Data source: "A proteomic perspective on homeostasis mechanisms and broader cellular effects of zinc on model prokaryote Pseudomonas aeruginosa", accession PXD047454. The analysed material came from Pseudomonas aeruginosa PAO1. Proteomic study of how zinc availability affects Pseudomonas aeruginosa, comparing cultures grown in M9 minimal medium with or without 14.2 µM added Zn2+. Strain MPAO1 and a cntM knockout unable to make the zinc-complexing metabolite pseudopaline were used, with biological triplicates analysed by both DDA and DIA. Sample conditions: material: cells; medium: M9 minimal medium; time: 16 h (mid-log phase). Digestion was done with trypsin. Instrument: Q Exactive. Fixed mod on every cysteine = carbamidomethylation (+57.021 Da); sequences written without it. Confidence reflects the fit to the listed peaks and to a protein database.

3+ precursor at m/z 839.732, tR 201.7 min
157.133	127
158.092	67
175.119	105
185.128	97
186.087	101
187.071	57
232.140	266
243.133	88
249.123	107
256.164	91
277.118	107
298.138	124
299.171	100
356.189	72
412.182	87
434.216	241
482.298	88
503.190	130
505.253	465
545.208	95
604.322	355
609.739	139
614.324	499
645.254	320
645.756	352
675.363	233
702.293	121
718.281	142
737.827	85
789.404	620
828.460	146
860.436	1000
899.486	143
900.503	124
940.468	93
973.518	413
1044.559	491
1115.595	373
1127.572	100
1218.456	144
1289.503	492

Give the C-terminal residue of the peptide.
It is arginine (R).

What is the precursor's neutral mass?
Neutral mass = 3 × (m/z − 1.00728) = 2516.174 Da.

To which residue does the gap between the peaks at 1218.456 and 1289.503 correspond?
The spacing of 71.047 matches alanine (A), whose residue mass is 71.037.

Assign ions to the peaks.
175.119 y1
434.216 y3
505.253 y4
604.322 y5
675.363 y6
789.404 y7
860.436 y8
973.518 y9
1044.559 y10
1115.595 y11
187.071 b2
503.190 b5
718.281 b7
1218.456 b13
1289.503 b14
158.092 y1-NH3
157.133 int(AL-CO)
185.128 int(AL)
186.087 int(AN)
256.164 int(ALA)
299.171 int(IAN)
356.189 int(ANAV)

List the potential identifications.
ADGCVSQAGDAGEALAAIANAVAQMR (0.99)

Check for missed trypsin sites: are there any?
The peptide contains none.

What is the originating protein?
Probable chemotaxis transducer (PA2867, Q9HZX9), residues 401 to 426.

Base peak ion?
The ion y8 gives the peak at m/z 860.436; it corresponds to the last 8 residues (ANAVAQMR), charge 1+.